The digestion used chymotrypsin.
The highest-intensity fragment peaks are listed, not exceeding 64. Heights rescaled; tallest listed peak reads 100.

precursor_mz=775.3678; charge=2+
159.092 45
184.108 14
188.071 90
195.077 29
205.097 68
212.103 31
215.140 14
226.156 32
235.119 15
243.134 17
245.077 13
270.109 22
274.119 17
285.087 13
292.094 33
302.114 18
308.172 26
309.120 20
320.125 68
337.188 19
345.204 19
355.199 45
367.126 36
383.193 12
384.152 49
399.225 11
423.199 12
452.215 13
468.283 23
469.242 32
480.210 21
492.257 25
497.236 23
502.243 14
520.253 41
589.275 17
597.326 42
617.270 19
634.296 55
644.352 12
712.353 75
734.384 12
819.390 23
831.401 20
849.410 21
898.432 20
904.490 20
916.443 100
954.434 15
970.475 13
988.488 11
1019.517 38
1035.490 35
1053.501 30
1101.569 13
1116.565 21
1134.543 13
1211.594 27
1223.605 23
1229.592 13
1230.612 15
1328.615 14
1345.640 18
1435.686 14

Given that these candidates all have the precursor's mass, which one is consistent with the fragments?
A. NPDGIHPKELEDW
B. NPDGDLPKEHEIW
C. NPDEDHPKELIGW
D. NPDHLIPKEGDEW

Pick A, NPDGIHPKELEDW.

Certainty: 0.99
Explained peaks: 916.443: y7, 712.353: internal PKELED, 205.097: y1, 320.125: y2, 634.296: b6, 384.152: b4, 355.199: internal PKE, 159.092: Imm-W, 597.326: internal PKELE, 520.253: internal PDGIH, 367.126: b4-NH3, 1035.490: y8-H2O, 469.242: a5, 226.156: internal PK, 212.103: b2, 1053.501: y8, 195.077: b2-NH3, 308.172: internal GIH, 492.257: internal HPKE, 497.236: b5, 468.283: internal PKEL, 819.390: y6, 1223.605: y10, 270.109: internal PDG, 480.210: b5-NH3, 309.120: b3-H2O, 898.432: y7-H2O, 337.188: internal PKE-H2O, 617.270: b6-NH3, 302.114: y2-H2O, 1345.640: b12, 243.134: internal EL, 235.119: internal HP, 1230.612: b11, 184.108: a2, 1435.686: y12, 1328.615: b12-NH3, 215.140: internal EL-CO, 970.475: b9-H2O, 245.077: internal ED, 1101.569: b10, 383.193: internal PDGI, 423.199: internal DGIH, 988.488: b9